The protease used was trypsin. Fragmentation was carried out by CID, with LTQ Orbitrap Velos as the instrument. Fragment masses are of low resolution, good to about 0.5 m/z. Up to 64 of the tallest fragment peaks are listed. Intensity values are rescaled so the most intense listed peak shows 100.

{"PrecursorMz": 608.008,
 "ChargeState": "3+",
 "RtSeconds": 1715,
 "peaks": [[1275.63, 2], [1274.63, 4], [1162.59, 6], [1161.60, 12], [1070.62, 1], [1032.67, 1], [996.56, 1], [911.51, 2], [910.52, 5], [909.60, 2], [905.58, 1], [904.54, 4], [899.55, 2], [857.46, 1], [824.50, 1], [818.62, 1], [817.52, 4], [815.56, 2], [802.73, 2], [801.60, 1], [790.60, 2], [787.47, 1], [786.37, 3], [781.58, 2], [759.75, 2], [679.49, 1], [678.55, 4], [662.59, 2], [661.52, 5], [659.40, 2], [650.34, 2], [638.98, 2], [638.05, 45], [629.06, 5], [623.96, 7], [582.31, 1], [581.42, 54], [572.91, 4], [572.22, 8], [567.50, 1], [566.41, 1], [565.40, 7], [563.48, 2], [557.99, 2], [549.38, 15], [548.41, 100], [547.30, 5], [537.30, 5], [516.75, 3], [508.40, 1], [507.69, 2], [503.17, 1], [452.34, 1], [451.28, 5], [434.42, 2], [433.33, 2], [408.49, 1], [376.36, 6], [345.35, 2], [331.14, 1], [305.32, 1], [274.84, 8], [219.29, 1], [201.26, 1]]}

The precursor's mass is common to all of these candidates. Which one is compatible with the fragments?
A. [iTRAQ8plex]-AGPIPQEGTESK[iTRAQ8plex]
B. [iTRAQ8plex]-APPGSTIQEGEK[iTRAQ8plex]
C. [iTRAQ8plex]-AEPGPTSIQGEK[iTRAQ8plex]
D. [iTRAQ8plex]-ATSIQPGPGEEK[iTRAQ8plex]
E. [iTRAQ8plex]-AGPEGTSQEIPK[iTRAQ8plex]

The answer is [iTRAQ8plex]-AGPEGTSQEIPK[iTRAQ8plex], option E.

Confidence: 0.99
Assignments: 548.41 y2; 581.42 b9^2; 638.05 b10^2; 549.38 y2 isotope; 1161.60 b9; 274.84 y2^2; 376.36 b1; 1162.59 b9 isotope; 451.28 y1; 661.52 y3; 629.06 b10-18^2; 1274.63 b10; 817.52 b6; 904.54 b7; 516.75 b8^2; 659.40 b4; 434.42 y1-17; 790.60 y4; 662.59 y3 isotope; 1275.63 b10 isotope; 818.62 b6 isotope; 905.58 b7 isotope; 452.34 y1 isotope